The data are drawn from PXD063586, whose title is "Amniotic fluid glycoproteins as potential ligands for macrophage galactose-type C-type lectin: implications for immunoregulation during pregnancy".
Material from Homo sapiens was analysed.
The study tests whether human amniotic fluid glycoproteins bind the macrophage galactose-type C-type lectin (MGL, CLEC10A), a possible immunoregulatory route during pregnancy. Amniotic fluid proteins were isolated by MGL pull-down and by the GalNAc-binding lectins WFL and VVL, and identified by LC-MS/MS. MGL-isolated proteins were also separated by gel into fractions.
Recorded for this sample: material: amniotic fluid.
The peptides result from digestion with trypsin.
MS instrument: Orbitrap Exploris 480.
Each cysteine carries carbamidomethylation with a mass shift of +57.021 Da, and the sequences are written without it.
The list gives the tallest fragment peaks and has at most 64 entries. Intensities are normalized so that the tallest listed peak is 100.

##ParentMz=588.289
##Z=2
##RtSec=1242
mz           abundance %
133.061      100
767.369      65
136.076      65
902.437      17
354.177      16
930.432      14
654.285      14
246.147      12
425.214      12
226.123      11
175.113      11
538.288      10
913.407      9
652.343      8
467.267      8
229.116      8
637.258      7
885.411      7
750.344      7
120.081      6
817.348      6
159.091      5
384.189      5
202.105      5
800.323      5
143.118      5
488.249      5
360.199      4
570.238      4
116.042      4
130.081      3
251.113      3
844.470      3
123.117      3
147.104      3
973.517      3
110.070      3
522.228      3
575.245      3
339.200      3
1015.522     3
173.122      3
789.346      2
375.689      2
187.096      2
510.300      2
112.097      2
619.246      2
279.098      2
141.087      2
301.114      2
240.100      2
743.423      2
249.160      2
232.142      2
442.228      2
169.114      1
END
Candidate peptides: {"LPQQANDYLN": "high"}
Modifications: none
Bond coverage: 7 of 9
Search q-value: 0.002
Observed mass: 1174.563 Da
Cleavage: one end was not made by the enzyme
Order not shown by the fragments: L1-Q3
Annotation: [(133.061, "y1"), (136.076, "immonium Y"), (229.116, "y2-NH3"), (246.147, "y2"), (279.098, "internal DY"), (301.114, "internal AND"), (339.200, "b3"), (354.177, "internal PQQ"), (425.214, "internal PQQA"), (467.267, "b4"), (510.300, "a5"), (538.288, "b5"), (652.343, "b6"), (654.285, "internal PQQAND"), (750.344, "b7-NH3"), (767.369, "b7"), (902.437, "a8"), (913.407, "b8-NH3"), (930.432, "b8")]